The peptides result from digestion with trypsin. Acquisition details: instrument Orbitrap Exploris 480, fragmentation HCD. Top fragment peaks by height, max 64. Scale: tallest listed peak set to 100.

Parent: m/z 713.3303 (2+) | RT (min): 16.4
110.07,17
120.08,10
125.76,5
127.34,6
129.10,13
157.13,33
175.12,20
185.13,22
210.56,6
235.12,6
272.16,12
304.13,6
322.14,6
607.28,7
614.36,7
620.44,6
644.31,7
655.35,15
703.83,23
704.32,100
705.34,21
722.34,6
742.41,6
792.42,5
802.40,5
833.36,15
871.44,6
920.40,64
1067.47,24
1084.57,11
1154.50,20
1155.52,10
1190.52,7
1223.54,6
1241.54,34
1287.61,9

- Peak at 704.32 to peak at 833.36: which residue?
  That is a gap of 129.04, so it matches glutamate (E) (residue mass 129.04).

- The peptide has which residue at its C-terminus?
  Arginine, i.e. R.

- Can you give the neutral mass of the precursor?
  M = (m/z − 1.00728) × 2 = 1424.646 Da.

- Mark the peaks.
  - 175.12: y1 +R
- 607.28: y5
- 704.32: y6 +P
- 833.36: y7 +E
- 920.40: y8 +S
- 1067.47: y9 +F
- 1154.50: y10 +S
- 1241.54: y11 +S
- 185.13: b2 +AL
- 272.16: b3 +S
- 722.34: b7
- 1223.54: y11-H2O
- 157.13: a2
- 304.13: internal-SSF-H2O
- 322.14: internal-SSF
- 120.08: immonium F

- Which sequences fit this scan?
  ALSSFSEPSETDR
Confidence: 99%

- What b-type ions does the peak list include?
  b2, b3 and b7.

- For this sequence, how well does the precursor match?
  The calculated m/z is 713.3283, so the error is +2.9 ppm.

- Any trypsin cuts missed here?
  Missed sites: 0.

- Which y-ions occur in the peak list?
  y1, y5, y6, y7, y8, y9, y10 and y11.